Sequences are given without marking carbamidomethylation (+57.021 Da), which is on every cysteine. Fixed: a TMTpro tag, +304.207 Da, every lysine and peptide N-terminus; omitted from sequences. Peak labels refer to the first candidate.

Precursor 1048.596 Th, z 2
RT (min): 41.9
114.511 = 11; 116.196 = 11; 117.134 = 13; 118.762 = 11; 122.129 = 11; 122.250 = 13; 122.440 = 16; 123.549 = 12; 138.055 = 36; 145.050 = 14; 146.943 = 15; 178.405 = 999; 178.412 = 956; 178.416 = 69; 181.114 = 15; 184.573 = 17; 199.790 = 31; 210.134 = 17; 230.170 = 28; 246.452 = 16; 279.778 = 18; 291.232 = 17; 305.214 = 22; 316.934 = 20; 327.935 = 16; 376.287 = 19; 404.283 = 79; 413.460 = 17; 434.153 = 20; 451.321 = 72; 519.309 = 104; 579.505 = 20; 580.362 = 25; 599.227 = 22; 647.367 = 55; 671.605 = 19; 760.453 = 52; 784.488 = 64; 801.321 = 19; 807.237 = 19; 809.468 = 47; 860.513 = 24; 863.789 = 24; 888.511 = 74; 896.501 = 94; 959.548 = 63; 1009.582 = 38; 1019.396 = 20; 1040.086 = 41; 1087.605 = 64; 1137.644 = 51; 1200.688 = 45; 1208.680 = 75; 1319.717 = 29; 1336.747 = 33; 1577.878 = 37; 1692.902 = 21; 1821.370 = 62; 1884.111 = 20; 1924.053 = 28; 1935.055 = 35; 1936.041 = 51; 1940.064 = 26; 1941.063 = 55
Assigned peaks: 305.214 [tag ion]; 376.287 [a1]; 404.283 [b1]; 451.321 [y1]; 519.309 [b2]; 580.362 [y2]; 647.367 [b3]; 760.453 [b4]; 809.468 [y4]; 860.513 [a5]; 888.511 [b5]; 896.501 [y5]; 959.548 [b6]; 1009.582 [y6]; 1040.086 [precursor-NH3 2+]; 1087.605 [b7]; 1137.644 [y7]; 1200.688 [b8]; 1208.680 [y8]; 1319.717 [y9-NH3]; 1336.747 [y9]; 1577.878 [y11]; 1692.902 [y12]
Match: VDQLQAQLSTQEK, 99%
Modifications: only the fixed ones
Calculated mass: 2095.1770 Da
Intensity explained: 29%
Bonds covered: 11 of 12
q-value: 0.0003
Source protein: Calcium-binding and coiled-coil domain-containing protein 2 (CALCOCO2, Q13137)
Position in protein: 230-242
Species: Homo sapiens
Observed mass: 2095.177 Da

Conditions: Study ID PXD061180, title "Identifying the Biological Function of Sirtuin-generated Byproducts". Sample: Homo sapiens. Proteolytic enzyme: trypsin. Instrument = Orbitrap Fusion Lumos; fragmentation = HCD.